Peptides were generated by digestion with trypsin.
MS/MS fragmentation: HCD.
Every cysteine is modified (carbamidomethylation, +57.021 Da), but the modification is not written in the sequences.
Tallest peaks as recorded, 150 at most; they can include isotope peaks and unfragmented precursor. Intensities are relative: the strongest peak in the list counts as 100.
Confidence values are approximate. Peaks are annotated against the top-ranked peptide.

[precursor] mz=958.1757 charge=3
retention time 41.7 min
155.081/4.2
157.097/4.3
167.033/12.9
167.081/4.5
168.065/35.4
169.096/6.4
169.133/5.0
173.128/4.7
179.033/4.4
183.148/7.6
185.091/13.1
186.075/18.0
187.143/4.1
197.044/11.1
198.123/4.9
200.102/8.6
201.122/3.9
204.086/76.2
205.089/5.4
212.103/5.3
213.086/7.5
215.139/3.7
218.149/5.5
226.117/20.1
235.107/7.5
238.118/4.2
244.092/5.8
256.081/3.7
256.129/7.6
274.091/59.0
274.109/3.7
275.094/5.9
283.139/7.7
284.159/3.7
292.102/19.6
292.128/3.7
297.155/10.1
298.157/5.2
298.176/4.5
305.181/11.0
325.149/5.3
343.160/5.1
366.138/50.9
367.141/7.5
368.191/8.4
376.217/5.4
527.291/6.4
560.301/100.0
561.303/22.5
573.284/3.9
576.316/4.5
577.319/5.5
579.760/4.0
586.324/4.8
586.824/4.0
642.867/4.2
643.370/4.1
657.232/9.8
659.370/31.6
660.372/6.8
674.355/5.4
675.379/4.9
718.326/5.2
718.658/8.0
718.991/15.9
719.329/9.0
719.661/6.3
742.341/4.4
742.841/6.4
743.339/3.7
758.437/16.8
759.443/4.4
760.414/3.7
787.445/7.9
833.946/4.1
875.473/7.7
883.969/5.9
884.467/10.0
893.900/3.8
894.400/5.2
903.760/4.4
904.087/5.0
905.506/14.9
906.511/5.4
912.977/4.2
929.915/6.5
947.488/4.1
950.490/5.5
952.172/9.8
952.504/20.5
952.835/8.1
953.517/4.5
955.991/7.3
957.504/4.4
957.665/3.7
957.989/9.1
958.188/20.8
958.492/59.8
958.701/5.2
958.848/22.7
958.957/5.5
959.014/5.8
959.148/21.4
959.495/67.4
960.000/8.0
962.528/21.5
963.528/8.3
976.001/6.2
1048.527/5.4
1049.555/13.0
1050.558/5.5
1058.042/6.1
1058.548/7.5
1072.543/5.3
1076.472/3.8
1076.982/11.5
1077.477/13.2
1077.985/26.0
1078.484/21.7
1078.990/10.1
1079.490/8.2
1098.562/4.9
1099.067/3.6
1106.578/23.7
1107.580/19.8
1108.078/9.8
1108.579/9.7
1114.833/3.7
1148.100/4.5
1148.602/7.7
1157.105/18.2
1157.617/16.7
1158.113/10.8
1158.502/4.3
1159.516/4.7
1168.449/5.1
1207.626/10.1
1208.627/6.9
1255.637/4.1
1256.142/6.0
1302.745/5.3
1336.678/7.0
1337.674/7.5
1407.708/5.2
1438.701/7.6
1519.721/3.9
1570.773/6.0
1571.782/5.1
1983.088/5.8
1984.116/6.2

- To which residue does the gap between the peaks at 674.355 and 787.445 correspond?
  The residue mass of leucine or isoleucine (L/I) is 113.084, which matches the gap of 113.090.

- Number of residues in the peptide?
  Its length is 29 residues.

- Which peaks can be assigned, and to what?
  218.149 = y2 +AK | 305.181 = y3 +S | 376.217 = y4 +A | 560.301 = y6 +PS | 659.370 = y7 +V | 758.437 = y8 +V | 905.506 = y9 +F | 962.528 = y10 +G | 1049.555 = y11 +S | 1106.578 = y12 +G | 1207.626 = y13 +T | 1336.678 = y14 +E | 1407.708 = y15 +A | 1570.773 = y16 +Y | 200.102 = b2 +AQ | 527.291 = b6 | 674.355 = b7 +F | 787.445 = b8 +L | 1302.745 = b13 | 883.969 = b17^2 | 955.991 = b19^2 +GS | 1058.042 = b21^2 +GF | 1157.105 = b23^2 +VV | 201.122 = y2-NH3 | 368.191 = b4-NH3 | 586.324 = b12-H2O^2 | 642.867 = b13-H2O^2 | 760.414 = b15-NH3^2 | 947.488 = b19-NH3^2 | 976.001 = b20-NH3^2 | 1098.562 = b22-H2O^2 | 1148.100 = b23-H2O^2 | 1148.602 = b23-NH3^2 | 759.443 = a8 | 952.172 = precursor-H2O^3 | 952.504 = precursor-NH3^3 | 238.118 = int(PSA-H2O) | 256.129 = int(PSA) | 284.159 = int(VPS) | 292.128 = int(SGF) | 343.160 = int(PSAS) | 561.303 = y6 M+1 | 586.824 = b12-H2O^2 M+1 | 643.370 = b13-H2O^2 M+1 | 660.372 = y7 M+1 | 884.467 = b17^2 M+1 | 906.511 = y9 M+1 | 952.835 = precursor-NH3^3 M+1 | 963.528 = y10 M+1 | 1050.558 = y11 M+1 | 1058.548 = b21^2 M+1 | 1099.067 = b22-H2O^2 M+1 | 1107.580 = y12 M+1 | 1108.579 = y12 M+2 | 1208.627 = y13 M+1 | 1337.674 = y14 M+1 | 1571.782 = y16 M+1

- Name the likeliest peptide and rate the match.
  AQKGAAFLSITTIYAETGSGFVVPSASAK
Chance of being right: 99%
Runners-up: none in contention

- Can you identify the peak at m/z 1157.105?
  That peak, m/z 1157.105, is b23^2: the first 23 residues (AQKGAAFLSITTIYAETGSGFVV), charge 2+.

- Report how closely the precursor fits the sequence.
  Compared with the calculated m/z (958.1746), the error amounts to +1.2 ppm.